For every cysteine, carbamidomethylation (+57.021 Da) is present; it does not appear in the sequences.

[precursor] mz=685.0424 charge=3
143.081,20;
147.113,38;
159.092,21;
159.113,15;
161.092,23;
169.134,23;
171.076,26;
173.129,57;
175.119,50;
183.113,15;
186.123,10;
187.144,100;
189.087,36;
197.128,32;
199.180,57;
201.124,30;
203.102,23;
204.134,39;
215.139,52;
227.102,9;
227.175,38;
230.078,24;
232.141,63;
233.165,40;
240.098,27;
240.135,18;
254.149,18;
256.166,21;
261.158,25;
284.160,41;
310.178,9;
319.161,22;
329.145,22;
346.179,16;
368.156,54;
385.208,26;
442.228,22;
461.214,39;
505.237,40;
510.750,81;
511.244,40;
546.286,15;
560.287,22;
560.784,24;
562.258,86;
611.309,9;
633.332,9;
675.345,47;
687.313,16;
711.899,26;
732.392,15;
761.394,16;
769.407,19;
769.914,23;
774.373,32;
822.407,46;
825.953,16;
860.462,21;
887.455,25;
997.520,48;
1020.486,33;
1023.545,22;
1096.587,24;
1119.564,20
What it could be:
1. STITLDGGVLVHVQKWDGK: very high
Chemical formula: C92H149N25O28; Theoretical neutral mass: 2052.1004 Da; Precursor error: +2.4 ppm; Share of listed intensity explained: 29%; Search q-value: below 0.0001; From protein: Fatty acid-binding protein, adipocyte (FABP4, P15090); Position in protein: 83-101
Matched peaks: 147.113 (y1), 204.134 (y2), 319.161 (y3), 505.237 (y4), 633.332 (y5), 761.394 (y6), 860.462 (y7), 997.520 (y8), 1096.587 (y9), 711.899 (y13²⁺), 769.407 (y14²⁺), 825.953 (y15²⁺), 189.087 (b2), 186.123 (y2-H2O), 171.076 (b2-H2O), 284.160 (b3-H2O), 385.208 (b4-H2O), 161.092 (a2), 230.078 (int DGG), 329.145 (int DGGV), 159.092 (immonium W), 769.914 (y14²⁺ 13C)
Looks chimeric with: VPGLHHTYDVLFLGTGDGR, 3+, precursor 685.35. Ions: 175.119 (y1), 197.128 (b2), 232.141 (y2), 254.149 (b3), 562.258 (y6), 675.345 (y7), 822.407 (y8), 1020.486 (b9)

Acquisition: Source organism: Homo sapiens. Conditions of this sample: strain: RT-112; material: cultured cells; genotype: empty vector control; health: urothelial carcinoma; medium: DMEM GlutaMAX with 10% fetal calf serum. Cleaved with trypsin. Measured on Q Exactive (HCD).